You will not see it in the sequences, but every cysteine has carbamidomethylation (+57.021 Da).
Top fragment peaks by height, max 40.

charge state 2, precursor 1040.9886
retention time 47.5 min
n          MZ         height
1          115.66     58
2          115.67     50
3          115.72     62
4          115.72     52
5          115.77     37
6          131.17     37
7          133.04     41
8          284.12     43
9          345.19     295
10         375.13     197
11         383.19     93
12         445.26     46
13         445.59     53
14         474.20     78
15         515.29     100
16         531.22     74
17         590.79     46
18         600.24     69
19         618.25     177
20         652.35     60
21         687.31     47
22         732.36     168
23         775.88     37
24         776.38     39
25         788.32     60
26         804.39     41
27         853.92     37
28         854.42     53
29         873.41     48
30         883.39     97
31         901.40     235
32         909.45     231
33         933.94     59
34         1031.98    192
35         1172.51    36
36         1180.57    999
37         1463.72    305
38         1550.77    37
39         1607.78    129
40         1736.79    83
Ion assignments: 345.19 (y3 +P(ox)GR), 515.29 (y5 +GL), 652.35 (y6 +H), 909.45 (y9 +P(ox)GS), 1180.57 (y12 +P(ox)GT), 590.79 (y12^2+), 1463.72 (y15 +P(ox)GI), 732.36 (y15^2+), 775.88 (y16^2+ +S), 1607.78 (y17 +G), 804.39 (y17^2+), 853.92 (y18^2+ +V), 933.94 (y19^2+ +C), 375.13 (b3 +DVC), 474.20 (b4 +V), 531.22 (b5 +G), 618.25 (b6 +S), 788.32 (b8 +P(ox)G), 901.40 (b9 +I), 1172.51 (b12 +P(ox)GT), 1736.79 (b18), 600.24 (b6-H2O), 883.39 (b9-H2O), 873.41 (a9), 1031.98 (parent-H2O^2+), 133.04 (immonium C(cam)), 776.38 (y16^2+ isotope), 854.42 (y18^2+ isotope)
Possible sequences:
#1 DVCVGSP(ox)GIP(ox)GTP(ox)GSHGLP(ox)GR 75%

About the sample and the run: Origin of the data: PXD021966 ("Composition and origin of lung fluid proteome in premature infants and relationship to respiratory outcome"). The sample material stems from Homo sapiens. Recorded for this sample: material: tracheal aspirate; clinical group: intubated premature infant with lung injury. Peptides were generated by digestion with trypsin. Spectra were acquired by HCD fragmentation; the instrument was Q Exactive.